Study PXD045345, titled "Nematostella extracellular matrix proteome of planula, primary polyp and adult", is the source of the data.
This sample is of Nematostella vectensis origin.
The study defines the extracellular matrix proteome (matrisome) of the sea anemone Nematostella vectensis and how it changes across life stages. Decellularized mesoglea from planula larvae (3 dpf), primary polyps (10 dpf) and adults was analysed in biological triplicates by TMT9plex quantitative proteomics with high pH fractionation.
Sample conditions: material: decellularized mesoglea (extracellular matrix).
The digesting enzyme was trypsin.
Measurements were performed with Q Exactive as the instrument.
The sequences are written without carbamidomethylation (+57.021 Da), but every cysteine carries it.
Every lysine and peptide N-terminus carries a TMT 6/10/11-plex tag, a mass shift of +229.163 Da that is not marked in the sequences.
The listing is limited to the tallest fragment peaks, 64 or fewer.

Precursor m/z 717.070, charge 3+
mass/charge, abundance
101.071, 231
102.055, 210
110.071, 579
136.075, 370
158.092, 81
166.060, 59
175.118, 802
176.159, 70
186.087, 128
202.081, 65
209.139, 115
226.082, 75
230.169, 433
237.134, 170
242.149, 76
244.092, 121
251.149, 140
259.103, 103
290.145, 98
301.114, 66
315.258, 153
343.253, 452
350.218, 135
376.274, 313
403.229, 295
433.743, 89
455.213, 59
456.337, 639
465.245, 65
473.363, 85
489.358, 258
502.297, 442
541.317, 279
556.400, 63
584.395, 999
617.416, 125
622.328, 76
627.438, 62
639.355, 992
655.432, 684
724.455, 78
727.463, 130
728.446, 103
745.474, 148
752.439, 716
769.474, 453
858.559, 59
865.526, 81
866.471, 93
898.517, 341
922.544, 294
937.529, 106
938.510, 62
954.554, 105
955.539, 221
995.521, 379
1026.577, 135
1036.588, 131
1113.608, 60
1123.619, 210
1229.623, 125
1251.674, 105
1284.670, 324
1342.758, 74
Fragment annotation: 175.118 y1 +R, 290.145 y2 +D, 403.229 y3 +I, 502.297 y4 +V, 639.355 y5 +H, 752.439 y6 +I, 865.526 y7 +I, 922.544 y8 +G, 1036.588 y9 +N, 1123.619 y10 +S, 1251.674 y12 +GA, 343.253 b1 +I, 456.337 b2 +I, 584.395 b3 +Q, 655.432 b4 +A, 769.474 b5 +N, 898.517 b6 +Q(deam), 955.539 b7 +G, 1026.577 b8 +A, 1113.608 b9 +S, 1284.670 b11 +NG, 158.092 y1-NH3, 622.328 y5-NH3, 937.529 b7-H2O, 938.510 b7-NH3, 315.258 a1, 556.400 a3, 627.438 a4, 186.087 internal-AN, 202.081 internal-SN, 209.139 internal-HV-CO, 237.134 internal-HV, 242.149 internal-IQ, 244.092 internal-NQ(deam), 251.149 internal-IH, 259.103 internal-SNG, 301.114 internal-NQ(deam)G, 350.218 internal-IHV, 465.245 internal-HVID, 101.071 immonium Q, 110.071 immonium H, 230.169 cleaved tag
Call: IIQANQ(deam)GASNGIIHVIDR, probability 98%
Modifications: deamidation on Q6
Elemental formula: C90[13C]4H158N27[15N]O29
Calculated mass: 2148.1854 Da
Bonds covered: 17 of 17
Protein: FAS1 domain-containing protein (NEMVEDRAFT_v1g238669, A7RJ38)
Residues: 231-248
Order not shown by the fragments: none